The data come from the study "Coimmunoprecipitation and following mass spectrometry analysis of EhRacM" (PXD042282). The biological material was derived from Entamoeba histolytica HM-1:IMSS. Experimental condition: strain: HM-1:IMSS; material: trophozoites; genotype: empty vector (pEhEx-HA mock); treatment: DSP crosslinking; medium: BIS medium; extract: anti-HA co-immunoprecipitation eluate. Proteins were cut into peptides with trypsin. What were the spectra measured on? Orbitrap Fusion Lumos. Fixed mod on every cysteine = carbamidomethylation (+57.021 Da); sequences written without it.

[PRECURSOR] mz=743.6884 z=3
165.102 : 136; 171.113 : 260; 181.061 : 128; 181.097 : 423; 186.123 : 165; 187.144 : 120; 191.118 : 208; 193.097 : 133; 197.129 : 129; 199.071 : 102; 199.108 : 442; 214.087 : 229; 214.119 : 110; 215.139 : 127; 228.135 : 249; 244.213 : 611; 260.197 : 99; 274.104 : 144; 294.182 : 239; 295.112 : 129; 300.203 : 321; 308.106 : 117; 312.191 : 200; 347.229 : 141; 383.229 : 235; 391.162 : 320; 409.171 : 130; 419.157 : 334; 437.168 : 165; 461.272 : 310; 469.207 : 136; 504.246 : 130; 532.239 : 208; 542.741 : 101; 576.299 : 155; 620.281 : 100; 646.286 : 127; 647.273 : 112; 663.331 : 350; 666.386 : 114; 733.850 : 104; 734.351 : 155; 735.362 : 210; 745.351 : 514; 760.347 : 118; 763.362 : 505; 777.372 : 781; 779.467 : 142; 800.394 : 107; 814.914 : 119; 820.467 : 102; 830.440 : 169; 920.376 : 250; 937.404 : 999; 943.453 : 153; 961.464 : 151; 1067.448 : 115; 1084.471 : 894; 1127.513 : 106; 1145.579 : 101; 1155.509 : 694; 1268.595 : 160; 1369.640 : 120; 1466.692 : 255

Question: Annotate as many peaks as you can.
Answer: [(260.20, "y2+"), (347.23, "y3+"), (461.27, "y4+"), (576.30, "y5+"), (663.33, "y6+"), (777.37, "y7+"), (937.40, "y8+"), (469.21, "y8++"), (1084.47, "y9+"), (542.74, "y9++"), (1155.51, "y10+"), (1268.60, "y11+"), (1369.64, "y12+"), (1466.69, "y13+"), (733.85, "y13++"), (274.10, "b3+"), (437.17, "b4+"), (763.36, "b7+"), (961.46, "b9+"), (1145.58, "b11+"), (760.35, "y7-NH3+"), (920.38, "y8-NH3+"), (1067.45, "y9-NH3+"), (199.07, "b2-H2O+"), (419.16, "b4-H2O+"), (532.24, "b5-H2O+"), (646.29, "b6-H2O+"), (647.27, "b6-NH3+"), (745.35, "b7-H2O+"), (943.45, "b9-H2O+"), (409.17, "a4+"), (735.36, "a7+"), (171.11, "int. PT-CO"), (181.10, "int. PT-H2O"), (186.12, "int. NV-CO"), (187.14, "int. TI-CO"), (197.13, "int. VP"), (199.11, "int. PT"), (214.12, "int. NV"), (215.14, "int. TI"), (228.14, "int. IN"), (294.18, "int. PTI-H2O"), (308.11, "int. FC"), (312.19, "int. PTI"), (383.23, "int. PTIA"), (734.35, "y13++ M+1")]

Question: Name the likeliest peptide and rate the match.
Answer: ESGYINVPTIAFCNSDNSLK
Posterior probability: 0.99